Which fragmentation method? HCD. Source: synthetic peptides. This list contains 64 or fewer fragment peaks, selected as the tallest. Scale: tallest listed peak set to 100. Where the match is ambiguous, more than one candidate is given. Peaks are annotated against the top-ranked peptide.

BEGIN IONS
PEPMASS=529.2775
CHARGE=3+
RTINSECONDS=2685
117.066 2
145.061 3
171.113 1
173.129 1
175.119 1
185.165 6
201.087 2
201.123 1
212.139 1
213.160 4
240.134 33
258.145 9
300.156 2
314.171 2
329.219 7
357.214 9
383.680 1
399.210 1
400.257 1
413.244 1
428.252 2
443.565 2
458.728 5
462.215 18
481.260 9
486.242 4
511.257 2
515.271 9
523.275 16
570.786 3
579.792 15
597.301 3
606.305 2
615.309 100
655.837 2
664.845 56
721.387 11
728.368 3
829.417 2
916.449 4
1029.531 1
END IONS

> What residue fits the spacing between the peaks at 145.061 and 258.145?
That is a gap of 113.084, so it matches leucine or isoleucine (L/I) (residue mass 113.084).

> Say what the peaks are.
y1 = 175.119, y3 = 399.210, y4 = 486.242, y6 = 728.368, y7 = 829.417, y8 = 916.449, y8²⁺ = 458.728, y9 = 1029.531, y9²⁺ = 515.271, y10²⁺ = 579.792, y11²⁺ = 615.309, y12²⁺ = 664.845, y12³⁺ = 443.565, y13²⁺ = 721.387, y13³⁺ = 481.260, b2 = 145.061, b3 = 258.145, b4 = 357.214, b5 = 428.252, y10-H2O²⁺ = 570.786, y11-H2O²⁺ = 606.305, y12-H2O²⁺ = 655.837, b3-H2O = 240.134, a2 = 117.066, a4 = 329.219, a5 = 400.257, p-H2O³⁺ = 523.275, int(VA) = 171.113, int(SL-CO) = 173.129, int(LV-CO) = 185.165, int(AE) = 201.087, int(SL) = 201.123, int(LV) = 213.160, int(VAE) = 300.156, int(AEL) = 314.171

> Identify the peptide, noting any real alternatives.
GSLVAELSTIESSHR
Match confidence: confident, 99%